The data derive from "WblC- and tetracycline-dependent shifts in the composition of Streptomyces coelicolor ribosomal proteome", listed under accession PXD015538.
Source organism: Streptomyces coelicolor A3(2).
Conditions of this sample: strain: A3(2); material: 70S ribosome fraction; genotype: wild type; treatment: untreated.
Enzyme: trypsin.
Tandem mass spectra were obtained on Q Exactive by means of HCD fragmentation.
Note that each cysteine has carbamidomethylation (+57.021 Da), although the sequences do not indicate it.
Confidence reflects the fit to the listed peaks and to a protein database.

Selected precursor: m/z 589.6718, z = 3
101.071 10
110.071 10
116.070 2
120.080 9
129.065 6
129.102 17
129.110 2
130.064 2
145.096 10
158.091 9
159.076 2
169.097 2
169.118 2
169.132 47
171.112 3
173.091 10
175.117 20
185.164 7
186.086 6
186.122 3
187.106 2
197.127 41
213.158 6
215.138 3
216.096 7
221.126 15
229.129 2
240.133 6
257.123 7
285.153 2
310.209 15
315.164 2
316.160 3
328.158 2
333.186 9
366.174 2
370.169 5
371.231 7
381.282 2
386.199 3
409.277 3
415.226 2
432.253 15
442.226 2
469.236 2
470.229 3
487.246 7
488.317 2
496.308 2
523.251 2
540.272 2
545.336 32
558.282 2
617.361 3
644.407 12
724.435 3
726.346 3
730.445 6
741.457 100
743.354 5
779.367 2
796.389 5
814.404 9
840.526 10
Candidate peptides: {"TATNVAGQALVPVIVSAR": 0.99}
Formula: C77H135N23O24; Theoretical neutral mass: 1766.0050 Da; Precursor mass error: -6.5 ppm; Intensity explained: 83%; Cleavages seen: 12 of 17; Protein: Proton transport protein (SCO4498, Q9L0U6); Position in protein: 389-406; Species: Streptomyces coelicolor; Precursor neutral mass: 1765.994 Da; Residues the ladder does not order: T1-A2, T3-V5, G7-Q8, S16-A17
Ion assignments:
101.071 10 Imm-Q
110.071 10 unknown
116.070 2 unknown
120.080 9 unknown
129.065 6 internal AG
129.102 17 unknown
129.110 2 unknown
130.064 2 unknown
145.096 10 a2
158.091 9 y1-17
159.076 2 internal SA
169.097 2 internal VS-18
169.118 2 unknown
169.132 47 internal VP-28
171.112 3 internal VA
173.091 10 b2
175.117 20 y1
185.164 7 internal LV-28
186.086 6 internal GQ
186.122 3 unknown
187.106 2 internal VS
197.127 41 internal VP
213.158 6 internal LV
215.138 3 unknown
216.096 7 internal TN
221.126 15 unknown
229.129 2 y2-17
240.133 6 unknown
257.123 7 internal AGQ
285.153 2 internal NVA
310.209 15 internal LVP
315.164 2 internal TNV
316.160 3 y3-17
328.158 2 internal AGQA
333.186 9 y3
366.174 2 unknown
370.169 5 b4-18
371.231 7 y7^2
381.282 2 unknown
386.199 3 internal ATNV
409.277 3 internal LVPV
415.226 2 y4-17
432.253 15 y4
442.226 2 unknown
469.236 2 b5-18
470.229 3 b5-17
487.246 7 b5
488.317 2 unknown
496.308 2 internal PVIVS
523.251 2 unknown
540.272 2 b6-18
545.336 32 y5
558.282 2 b6
617.361 3 unknown
644.407 12 y6
724.435 3 y7-17
726.346 3 b8-17
730.445 6 unknown
741.457 100 y7
743.354 5 b8
779.367 2 unknown
796.389 5 b9-18
814.404 9 b9
840.526 10 y8